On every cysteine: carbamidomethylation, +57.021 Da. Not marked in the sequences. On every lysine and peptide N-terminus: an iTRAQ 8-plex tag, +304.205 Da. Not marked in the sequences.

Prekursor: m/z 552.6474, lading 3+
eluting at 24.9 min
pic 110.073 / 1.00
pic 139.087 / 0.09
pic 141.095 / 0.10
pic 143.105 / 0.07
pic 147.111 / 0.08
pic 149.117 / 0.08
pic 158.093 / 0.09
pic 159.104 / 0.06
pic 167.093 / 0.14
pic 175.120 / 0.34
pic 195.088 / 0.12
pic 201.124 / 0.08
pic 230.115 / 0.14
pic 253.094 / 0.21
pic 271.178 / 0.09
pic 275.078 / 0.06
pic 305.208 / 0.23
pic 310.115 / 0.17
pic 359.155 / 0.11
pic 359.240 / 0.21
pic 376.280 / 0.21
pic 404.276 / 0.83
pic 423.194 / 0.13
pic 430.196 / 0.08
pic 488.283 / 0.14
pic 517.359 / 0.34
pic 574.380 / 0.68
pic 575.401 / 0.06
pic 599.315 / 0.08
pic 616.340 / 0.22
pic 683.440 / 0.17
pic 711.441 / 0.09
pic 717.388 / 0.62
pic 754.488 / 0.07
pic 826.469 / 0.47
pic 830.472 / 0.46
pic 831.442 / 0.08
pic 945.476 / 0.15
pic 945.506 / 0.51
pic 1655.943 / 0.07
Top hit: VLGHDITQEAIR
Estimated probability: 0.99
Theoretical neutral mass: 1654.9309 Da
Precursor error: -6.4 ppm
Explained intensity: 83%
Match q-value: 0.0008
Residues the ladder does not order: A10-I11
Annotation: 110.073 (imm(H)); 158.093 (y1-NH3+); 167.093 (internal GH-CO); 175.120 (y1+); 195.088 (internal GH); 230.115 (internal TQ); 253.094 (internal HD); 271.178 (y2-NH3+); 310.115 (internal GHD); 359.155 (internal TQE); 359.240 (y3+); 376.280 (a1+); 404.276 (b1+); 430.196 (internal TQEA); 488.283 (y4+); 517.359 (b2+); 574.380 (b3+); 599.315 (y5-NH3+); 616.340 (y5+); 711.441 (b4+); 717.388 (y6+); 826.469 (b5+); 830.472 (y7+); 945.506 (y8+); 1655.943 (parent+)

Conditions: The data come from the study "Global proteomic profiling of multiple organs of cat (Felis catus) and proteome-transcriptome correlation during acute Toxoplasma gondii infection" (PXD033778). The sample was prepared from Felis catus. Recorded for this sample: time: 7 days post-infection. Protease for the digest: trypsin. Tandem mass spectra were obtained on TripleTOF 5600.